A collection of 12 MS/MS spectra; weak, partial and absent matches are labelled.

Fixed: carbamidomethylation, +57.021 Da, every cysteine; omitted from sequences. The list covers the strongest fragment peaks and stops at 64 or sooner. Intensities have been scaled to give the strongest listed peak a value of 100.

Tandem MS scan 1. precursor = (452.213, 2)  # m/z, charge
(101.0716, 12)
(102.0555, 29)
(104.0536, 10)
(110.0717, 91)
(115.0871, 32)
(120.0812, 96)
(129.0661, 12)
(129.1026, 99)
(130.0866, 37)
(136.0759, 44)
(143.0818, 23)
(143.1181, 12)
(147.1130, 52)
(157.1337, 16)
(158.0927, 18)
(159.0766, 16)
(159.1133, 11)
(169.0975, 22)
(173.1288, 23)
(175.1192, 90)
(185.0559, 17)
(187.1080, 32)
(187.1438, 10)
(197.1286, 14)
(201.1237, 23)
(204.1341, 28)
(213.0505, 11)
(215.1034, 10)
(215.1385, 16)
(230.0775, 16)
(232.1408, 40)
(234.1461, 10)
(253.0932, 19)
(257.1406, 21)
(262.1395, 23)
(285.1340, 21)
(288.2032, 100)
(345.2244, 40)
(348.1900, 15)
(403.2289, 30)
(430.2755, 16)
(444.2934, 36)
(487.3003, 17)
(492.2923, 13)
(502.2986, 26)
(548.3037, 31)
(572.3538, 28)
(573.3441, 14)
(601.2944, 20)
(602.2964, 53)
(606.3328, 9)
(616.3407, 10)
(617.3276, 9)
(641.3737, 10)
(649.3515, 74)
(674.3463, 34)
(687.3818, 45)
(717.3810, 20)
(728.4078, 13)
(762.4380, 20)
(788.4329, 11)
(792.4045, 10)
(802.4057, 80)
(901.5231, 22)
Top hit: DNGDVDLR (probable)
Peak labels:
y1-NH3 158.09
y1 175.12
b2-NH3 213.05
b2 230.08
y2 288.20
y3 403.23
y4 502.30
y5 617.33
y6 674.35

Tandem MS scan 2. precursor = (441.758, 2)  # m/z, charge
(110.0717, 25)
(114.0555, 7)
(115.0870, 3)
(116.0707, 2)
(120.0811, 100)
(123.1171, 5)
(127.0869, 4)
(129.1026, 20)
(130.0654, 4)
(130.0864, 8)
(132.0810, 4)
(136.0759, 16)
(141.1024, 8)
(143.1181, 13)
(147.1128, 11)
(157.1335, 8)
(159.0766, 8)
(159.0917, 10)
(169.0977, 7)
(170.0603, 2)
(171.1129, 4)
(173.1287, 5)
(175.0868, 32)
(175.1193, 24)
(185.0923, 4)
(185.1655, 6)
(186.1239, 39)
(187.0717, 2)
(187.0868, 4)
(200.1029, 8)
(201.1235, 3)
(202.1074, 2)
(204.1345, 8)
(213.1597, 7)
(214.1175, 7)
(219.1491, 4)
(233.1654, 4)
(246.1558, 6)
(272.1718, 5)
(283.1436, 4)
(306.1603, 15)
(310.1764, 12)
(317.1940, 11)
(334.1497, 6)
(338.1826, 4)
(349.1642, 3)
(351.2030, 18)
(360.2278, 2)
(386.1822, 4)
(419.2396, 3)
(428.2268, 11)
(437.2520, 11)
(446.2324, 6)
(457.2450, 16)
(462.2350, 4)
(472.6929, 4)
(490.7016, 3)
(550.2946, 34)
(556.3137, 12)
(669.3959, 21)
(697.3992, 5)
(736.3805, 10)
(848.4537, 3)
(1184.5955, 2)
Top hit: NVLVFYK (probable)
Peak labels:
F immonium 120.08
y1-H2O 129.10
y1-NH3 130.09
Y immonium 136.08
y1 147.11
a2 186.12
b2 214.12
y2 310.18
int(LVF) 360.23
y3 457.25
y4 556.31
y5 669.40

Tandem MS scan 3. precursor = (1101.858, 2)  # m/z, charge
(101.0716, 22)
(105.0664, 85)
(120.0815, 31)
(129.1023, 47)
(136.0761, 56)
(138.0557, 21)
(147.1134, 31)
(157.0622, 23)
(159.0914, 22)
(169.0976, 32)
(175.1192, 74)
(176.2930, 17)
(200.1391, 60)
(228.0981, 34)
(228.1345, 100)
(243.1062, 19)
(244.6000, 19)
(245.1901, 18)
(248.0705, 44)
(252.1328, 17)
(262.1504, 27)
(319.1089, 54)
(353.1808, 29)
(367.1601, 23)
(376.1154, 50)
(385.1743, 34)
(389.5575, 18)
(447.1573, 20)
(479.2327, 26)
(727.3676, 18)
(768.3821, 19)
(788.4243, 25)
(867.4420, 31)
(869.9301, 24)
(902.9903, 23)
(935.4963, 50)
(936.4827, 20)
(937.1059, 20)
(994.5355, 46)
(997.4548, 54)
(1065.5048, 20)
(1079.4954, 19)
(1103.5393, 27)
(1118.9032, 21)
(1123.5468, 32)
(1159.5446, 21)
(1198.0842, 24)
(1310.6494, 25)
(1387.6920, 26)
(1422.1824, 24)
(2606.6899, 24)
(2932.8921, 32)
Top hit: not identified

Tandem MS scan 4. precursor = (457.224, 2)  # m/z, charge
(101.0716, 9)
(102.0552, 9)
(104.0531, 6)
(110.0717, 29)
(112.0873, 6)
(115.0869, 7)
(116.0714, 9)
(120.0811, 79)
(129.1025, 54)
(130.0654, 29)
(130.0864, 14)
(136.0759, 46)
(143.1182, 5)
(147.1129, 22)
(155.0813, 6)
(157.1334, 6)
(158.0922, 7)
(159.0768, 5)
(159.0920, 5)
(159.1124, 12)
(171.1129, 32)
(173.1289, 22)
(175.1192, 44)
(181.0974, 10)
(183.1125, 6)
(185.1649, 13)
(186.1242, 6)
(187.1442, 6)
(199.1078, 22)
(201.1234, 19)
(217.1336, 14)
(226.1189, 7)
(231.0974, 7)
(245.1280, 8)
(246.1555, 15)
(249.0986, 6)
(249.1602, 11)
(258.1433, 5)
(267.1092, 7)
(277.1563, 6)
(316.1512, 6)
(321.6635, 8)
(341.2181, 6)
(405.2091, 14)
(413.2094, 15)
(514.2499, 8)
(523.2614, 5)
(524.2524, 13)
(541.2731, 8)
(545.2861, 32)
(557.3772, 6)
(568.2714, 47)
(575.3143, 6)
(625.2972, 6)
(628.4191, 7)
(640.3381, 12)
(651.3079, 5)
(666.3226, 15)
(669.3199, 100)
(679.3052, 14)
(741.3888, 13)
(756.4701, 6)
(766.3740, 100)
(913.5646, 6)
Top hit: FPTYTER (probable)
Peak labels:
E immonium 102.06
R-NH3 immonium 112.09
F immonium 120.08
Y immonium 136.08
y1-NH3 158.09
int(PT-CO) 171.11
y1 175.12
int(PT-H2O) 181.10
int(PT) 199.11
a2 217.13
int(TE) 231.10
b2 245.13
y3 405.21
y4 568.27
y5-H2O 651.31
y5 669.32
y6 766.37

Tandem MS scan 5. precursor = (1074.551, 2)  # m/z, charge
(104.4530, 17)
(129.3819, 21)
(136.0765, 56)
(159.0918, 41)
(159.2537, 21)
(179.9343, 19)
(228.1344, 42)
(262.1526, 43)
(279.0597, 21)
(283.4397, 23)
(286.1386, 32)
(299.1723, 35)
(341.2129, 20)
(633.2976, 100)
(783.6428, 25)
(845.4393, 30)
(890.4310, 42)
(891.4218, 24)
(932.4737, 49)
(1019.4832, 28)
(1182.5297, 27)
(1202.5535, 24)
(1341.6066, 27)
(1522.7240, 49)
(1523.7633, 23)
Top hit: no peptide assigned

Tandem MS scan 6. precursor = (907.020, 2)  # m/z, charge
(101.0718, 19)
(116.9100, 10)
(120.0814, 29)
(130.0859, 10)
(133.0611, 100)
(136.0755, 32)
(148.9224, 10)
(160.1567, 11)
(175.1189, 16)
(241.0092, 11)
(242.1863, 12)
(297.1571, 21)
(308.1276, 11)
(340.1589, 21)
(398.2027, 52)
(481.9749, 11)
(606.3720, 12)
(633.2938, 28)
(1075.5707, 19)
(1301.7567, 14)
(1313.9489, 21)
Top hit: no peptide assigned

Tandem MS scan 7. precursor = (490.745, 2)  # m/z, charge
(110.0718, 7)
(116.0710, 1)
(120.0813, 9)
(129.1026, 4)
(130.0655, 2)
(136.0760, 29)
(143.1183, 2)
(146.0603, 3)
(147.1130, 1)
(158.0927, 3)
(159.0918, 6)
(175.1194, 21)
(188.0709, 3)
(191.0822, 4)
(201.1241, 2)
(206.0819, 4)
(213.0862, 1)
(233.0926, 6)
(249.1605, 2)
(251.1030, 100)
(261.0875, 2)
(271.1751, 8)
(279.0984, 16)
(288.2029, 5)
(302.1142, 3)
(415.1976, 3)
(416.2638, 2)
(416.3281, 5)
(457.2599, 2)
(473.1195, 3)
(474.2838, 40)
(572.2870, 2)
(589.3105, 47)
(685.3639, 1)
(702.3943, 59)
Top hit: DYLDWLR (probable)
Peak labels:
Y immonium 136.08
y1-NH3 158.09
W immonium 159.09
y1 175.12
a2 251.10
b2-H2O 261.09
y2-NH3 271.18
b2 279.10
y2 288.20
int(DW) 302.11
int(LDW) 415.20
y3-NH3 457.26
y3 474.28
y4-NH3 572.29
y4 589.31
y5-NH3 685.36
y5 702.39

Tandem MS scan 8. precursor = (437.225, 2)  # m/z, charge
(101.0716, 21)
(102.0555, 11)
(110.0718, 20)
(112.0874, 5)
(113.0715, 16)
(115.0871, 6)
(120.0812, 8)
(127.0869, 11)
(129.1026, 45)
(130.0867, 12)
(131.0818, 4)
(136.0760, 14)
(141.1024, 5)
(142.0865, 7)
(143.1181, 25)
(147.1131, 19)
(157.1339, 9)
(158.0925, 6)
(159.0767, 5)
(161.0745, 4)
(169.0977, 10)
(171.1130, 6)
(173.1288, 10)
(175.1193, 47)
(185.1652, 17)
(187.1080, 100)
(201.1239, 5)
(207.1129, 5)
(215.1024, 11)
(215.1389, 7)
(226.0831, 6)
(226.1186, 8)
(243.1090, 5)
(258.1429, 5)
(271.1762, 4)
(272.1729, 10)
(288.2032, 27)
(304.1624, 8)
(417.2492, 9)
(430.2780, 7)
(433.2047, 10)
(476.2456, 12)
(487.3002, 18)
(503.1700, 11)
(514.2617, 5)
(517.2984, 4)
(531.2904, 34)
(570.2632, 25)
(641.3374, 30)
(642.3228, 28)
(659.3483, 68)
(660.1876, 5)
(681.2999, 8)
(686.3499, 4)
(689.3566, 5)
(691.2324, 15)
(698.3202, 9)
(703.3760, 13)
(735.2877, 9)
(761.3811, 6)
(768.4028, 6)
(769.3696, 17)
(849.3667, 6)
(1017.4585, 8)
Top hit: DVQNEIR (probable)
Peak labels:
Q immonium 101.07
E immonium 102.06
R-NH3 immonium 112.09
y1-NH3 158.09
y1 175.12
a2 187.11
b2 215.10
int(QN) 243.11
y2-NH3 271.18
y2 288.20
y3 417.25
y4-NH3 514.26
y4 531.29
y5-H2O 641.34
y5-NH3 642.32
y5 659.35

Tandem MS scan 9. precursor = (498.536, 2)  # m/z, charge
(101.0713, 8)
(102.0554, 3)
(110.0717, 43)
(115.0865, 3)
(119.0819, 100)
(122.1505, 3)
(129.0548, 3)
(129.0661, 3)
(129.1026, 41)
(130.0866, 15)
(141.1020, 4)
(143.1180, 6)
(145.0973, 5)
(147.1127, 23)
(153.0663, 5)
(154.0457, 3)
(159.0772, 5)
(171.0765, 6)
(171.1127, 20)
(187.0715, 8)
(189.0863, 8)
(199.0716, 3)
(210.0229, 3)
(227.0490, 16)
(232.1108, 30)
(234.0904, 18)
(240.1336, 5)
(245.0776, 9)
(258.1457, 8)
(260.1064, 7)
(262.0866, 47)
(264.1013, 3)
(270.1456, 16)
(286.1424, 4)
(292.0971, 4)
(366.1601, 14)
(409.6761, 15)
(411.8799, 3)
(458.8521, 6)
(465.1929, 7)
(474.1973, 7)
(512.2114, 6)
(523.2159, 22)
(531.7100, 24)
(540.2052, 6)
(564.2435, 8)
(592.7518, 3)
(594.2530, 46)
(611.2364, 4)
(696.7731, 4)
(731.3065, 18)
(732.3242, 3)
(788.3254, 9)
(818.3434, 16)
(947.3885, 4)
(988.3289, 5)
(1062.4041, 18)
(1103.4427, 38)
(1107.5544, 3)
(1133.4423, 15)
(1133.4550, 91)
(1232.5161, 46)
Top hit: unassigned

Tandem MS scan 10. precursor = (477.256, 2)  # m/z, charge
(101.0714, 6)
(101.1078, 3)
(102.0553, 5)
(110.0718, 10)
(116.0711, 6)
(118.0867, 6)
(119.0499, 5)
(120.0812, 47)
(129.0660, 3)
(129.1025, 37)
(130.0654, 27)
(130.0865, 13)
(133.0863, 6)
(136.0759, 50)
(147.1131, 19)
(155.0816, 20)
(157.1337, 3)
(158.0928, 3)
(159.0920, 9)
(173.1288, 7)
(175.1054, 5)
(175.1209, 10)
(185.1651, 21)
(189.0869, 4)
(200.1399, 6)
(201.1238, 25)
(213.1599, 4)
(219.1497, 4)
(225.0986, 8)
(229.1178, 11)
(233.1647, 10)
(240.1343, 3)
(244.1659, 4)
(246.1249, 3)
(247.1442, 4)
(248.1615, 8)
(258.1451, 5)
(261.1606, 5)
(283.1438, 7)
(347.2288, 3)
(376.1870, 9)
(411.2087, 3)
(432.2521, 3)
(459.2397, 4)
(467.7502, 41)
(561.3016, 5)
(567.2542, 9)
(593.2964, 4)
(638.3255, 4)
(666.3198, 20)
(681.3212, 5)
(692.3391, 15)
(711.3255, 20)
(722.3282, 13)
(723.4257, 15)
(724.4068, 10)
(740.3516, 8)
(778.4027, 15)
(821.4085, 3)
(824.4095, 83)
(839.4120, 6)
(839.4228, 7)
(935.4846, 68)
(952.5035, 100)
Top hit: SHIDNVIGV (likely)
Peak labels:
H immonium 110.07
y1 118.09
y2 175.11
b2 225.10
b5 567.25
a6 638.33
b6 666.32

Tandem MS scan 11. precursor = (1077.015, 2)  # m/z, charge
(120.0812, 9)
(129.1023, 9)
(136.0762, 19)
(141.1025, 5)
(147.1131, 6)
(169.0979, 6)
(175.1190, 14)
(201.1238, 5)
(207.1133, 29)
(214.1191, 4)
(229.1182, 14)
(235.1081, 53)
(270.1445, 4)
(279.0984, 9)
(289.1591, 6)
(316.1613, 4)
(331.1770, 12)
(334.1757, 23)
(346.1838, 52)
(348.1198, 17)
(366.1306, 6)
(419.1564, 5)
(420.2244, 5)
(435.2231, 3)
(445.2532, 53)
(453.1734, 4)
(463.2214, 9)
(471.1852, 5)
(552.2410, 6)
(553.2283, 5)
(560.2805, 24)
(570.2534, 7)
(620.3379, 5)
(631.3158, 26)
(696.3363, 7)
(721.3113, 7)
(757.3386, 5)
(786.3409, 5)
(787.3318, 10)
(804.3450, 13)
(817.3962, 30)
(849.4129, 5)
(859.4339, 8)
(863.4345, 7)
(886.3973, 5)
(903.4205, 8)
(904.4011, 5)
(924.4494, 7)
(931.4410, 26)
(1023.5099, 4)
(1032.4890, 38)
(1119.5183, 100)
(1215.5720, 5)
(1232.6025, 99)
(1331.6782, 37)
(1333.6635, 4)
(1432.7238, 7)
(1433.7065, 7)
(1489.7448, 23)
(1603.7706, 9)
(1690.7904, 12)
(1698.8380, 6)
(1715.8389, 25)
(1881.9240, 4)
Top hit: SFVESNGTVLSTNWADVGNR (confident)
Peak labels:
F immonium 120.08
y1 175.12
int(TV) 201.12
a2 207.11
int(VE) 229.12
b2 235.11
y2 289.16
b3-H2O 316.16
b3 334.18
y3 346.18
a4 435.22
y4 445.25
b4 463.22
y5 560.28
y6 631.32
b7 721.31
b8-H2O 804.35
y7 817.40
b9-H2O 903.42
b9-NH3 904.40
y8 931.44
y9 1032.49
y10 1119.52
y11-NH3 1215.57
y11 1232.60
y12 1331.68
y13 1432.72
y14 1489.74
y15 1603.77

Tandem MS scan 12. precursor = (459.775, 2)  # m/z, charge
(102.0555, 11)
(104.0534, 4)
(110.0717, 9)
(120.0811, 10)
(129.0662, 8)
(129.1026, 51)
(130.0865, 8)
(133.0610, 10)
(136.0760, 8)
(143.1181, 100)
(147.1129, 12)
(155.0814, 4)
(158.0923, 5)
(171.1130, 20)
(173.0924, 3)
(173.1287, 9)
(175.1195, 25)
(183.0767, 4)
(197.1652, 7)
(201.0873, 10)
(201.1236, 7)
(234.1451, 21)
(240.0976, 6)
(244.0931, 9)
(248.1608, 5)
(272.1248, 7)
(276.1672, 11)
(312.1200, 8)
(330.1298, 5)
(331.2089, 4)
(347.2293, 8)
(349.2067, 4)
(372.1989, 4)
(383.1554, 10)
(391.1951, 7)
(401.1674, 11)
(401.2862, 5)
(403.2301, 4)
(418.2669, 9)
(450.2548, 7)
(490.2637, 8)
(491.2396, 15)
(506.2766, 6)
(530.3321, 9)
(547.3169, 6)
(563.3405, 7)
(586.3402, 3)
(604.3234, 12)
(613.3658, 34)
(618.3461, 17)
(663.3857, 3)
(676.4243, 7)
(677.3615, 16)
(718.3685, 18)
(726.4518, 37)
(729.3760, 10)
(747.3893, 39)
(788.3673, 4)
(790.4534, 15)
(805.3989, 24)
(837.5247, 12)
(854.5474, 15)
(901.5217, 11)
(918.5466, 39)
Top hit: KLM(ox)ELLR (probable)
Peak labels:
E immonium 102.06
M immonium 104.05
y1-NH3 158.09
y1 175.12
b3-NH3 372.20
y3 401.29
y4 530.33
y5-CH4SO 613.37
y5 677.36
y6-CH4SO 726.45
y6 790.45
precursor 918.55

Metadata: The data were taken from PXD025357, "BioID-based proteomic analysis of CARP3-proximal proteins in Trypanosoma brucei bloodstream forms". The sample under study is from Trypanosoma brucei. Protein digestion was performed with trypsin. Instrument: Q Exactive. Note that fragments of known charge are reported as if singly charged.